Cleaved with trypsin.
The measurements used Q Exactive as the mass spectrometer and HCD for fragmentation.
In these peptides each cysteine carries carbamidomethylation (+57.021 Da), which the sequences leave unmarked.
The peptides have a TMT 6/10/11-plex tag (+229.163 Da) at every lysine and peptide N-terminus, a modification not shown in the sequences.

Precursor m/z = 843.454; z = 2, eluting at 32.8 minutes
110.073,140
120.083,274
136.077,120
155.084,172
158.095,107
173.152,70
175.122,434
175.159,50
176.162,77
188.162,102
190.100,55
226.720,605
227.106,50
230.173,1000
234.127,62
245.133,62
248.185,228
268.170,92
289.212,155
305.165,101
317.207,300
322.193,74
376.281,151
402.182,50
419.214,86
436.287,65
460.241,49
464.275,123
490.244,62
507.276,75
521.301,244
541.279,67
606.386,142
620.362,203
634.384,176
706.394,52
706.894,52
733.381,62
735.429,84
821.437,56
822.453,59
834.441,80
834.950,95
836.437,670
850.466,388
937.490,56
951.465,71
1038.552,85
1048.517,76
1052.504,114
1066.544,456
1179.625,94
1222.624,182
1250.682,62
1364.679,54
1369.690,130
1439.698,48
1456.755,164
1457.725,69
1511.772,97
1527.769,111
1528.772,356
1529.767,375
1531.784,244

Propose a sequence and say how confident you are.
SFGLTDSEIANFR [high, 99%]

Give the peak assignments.
175.122 -> y1 | 322.193 -> y2 | 507.276 -> y4 | 620.362 -> y5 | 836.437 -> y7 | 951.465 -> y8 | 1052.504 -> y9 | 1222.624 -> y11 | 1369.690 -> y12 | 317.207 -> b1 | 464.275 -> b2 | 521.301 -> b3 | 634.384 -> b4 | 735.429 -> b5 | 850.466 -> b6 | 937.490 -> b7 | 1066.544 -> b8 | 1179.625 -> b9 | 1250.682 -> b10 | 1364.679 -> b11 | 1511.772 -> b12 | 158.095 -> y1-17 | 305.165 -> y2-17 | 419.214 -> y3-17 | 490.244 -> y4-17 | 1048.517 -> b8-18 | 289.212 -> a1 | 436.287 -> a2 | 606.386 -> a4 | 1038.552 -> a8 | 834.441 -> precursor-18^2 | 834.950 -> precursor-17^2 | 120.083 -> imm. F | 230.173 -> tag ion

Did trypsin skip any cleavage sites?
None present.

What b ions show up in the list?
b1, b2, b3, b4, b5, b6, b7, b8, b9, b10, b11 and b12.

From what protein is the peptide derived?
Leucine--tRNA ligase, cytoplasmic (At1g09620, F4I116), residues 167 to 179 (not unique: other genes encoding it, 4).